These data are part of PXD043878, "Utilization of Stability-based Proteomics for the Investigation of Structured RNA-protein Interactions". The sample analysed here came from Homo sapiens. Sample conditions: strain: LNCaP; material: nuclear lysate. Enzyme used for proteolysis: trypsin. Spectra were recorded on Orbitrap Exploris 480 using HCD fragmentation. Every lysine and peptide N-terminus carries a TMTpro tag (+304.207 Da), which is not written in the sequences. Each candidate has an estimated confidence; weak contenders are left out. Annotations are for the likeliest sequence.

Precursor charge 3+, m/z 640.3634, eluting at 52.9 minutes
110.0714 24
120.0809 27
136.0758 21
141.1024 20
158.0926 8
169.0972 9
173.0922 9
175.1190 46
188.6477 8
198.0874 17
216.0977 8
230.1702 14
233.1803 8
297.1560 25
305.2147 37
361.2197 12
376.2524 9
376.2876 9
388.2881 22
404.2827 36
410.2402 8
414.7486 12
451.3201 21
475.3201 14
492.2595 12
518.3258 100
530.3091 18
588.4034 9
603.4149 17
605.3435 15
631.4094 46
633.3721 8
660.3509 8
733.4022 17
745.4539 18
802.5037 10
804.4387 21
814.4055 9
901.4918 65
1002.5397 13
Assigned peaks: y1 +R 175.1190; y3 +SV 361.2197; y4 +M 492.2595; y5 +L 605.3435; y6 +Q 733.4022; y7 +A 804.4387; y8 +P 901.4918; y9 +T 1002.5397; b1 +V 404.2827; b2 +N 518.3258; b3 +I 631.4094; b4 +N 745.4539; y1-NH3 158.0926; a1 376.2876; a3 603.4149; internal PA-CO 141.1024; internal PA 169.0972; internal TA 173.0922; internal NT-H2O 198.0874; internal NT 216.0977; internal PAQ 297.1560; internal PAQL 410.2402; tag ion 305.2147
Best hit: VNINTATPAQLMSVR - confident, 99%
Mods: only the fixed ones; Share of listed intensity explained: 70%; Backbone bonds with an ion: 12 of 14; Source protein: Endonuclease/exonuclease/phosphatase family domain-containing protein 1 (EEPD1, Q7L9B9); Protein's organism: Homo sapiens